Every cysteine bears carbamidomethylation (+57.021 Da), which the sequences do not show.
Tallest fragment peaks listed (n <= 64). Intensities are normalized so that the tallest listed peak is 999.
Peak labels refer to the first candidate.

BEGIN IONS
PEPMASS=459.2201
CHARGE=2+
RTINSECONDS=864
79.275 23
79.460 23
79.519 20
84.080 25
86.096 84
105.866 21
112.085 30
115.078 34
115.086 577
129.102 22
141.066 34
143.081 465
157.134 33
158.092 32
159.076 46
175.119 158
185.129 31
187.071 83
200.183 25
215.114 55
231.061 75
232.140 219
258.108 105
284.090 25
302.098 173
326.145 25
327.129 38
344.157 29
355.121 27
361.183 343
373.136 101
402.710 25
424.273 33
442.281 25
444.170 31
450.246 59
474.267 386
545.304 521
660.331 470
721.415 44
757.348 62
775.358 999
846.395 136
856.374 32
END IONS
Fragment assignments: y1 = 175.119, y2 = 232.140, y3 = 361.183, y4 = 474.267, y5 = 545.304, y6 = 660.331, y7 = 775.358, y8 = 846.395, b2 = 143.081, b3 = 258.108, b4 = 373.136, b5 = 444.170, y1-NH3 = 158.092, y2-NH3 = 215.114, y3-NH3 = 344.157, y7-H2O = 757.348, b4-H2O = 355.121, a2 = 115.086, internal-AI-CO = 157.134, internal-AD-CO = 159.076, internal-AI = 185.129, internal-AD = 187.071, internal-DD = 231.061, internal-ADD = 302.098, Imm-L/I = 86.096, Imm-R-NH3 = 112.085
Match: AADDAIEGR
Confidence: confident
Elemental formula: C36H60N12O16
Calculated monoisotopic mass: 916.4250 Da
Matched intensity: 91%
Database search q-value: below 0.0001
Protein's organism: Toxoplasma gondii
Order taken from the database: none

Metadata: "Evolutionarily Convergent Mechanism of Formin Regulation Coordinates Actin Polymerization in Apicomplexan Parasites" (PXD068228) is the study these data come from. Sample species: Toxoplasma gondii ME49. Sample conditions: strain: ME49; extract: in-gel tryptic digest. The digesting enzyme was trypsin. Which instrument? Orbitrap Eclipse.